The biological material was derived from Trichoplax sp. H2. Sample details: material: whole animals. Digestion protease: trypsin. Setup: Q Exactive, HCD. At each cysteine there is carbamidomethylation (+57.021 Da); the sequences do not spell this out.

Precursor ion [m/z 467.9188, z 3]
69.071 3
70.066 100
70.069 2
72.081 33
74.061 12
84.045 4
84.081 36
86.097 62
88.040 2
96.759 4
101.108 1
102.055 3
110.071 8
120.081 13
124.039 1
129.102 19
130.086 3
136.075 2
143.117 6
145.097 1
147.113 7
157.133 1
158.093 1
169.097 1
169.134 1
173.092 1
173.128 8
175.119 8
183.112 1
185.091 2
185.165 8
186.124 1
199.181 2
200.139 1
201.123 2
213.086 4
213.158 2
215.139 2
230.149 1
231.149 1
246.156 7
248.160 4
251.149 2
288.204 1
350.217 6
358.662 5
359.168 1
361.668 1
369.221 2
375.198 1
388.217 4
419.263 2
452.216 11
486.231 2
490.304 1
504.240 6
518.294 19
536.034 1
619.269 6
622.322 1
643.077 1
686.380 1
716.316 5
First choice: VLHITDTGIGM[+15.9949]TK
How sure: 0.99
PTMs: oxidation on M11
Calculated monoisotopic mass: 1400.7334 Da
Bonds covered: 6 of 12
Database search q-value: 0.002
Ions assigned:
72.081 imm(V)
74.061 y1++
84.081 imm(K-NH3)
86.097 imm(L/I)
88.040 imm(D)
101.108 imm(K)
110.071 imm(H)
129.102 y1-H2O
130.086 y1-NH3
147.113 y1
185.165 a2
213.158 b2
230.149 y2-H2O
248.160 y2
350.217 b3
388.217 y4-CH4SO
452.216 y4
622.322 y6
Further peaks fit a co-eluting peptide: KIEFPAPDEEAR/3 at m/z 467.90, with y1 175.119, y2 246.156, y3 375.198, y4 504.240, b4 518.294, y5 619.269, y6 716.316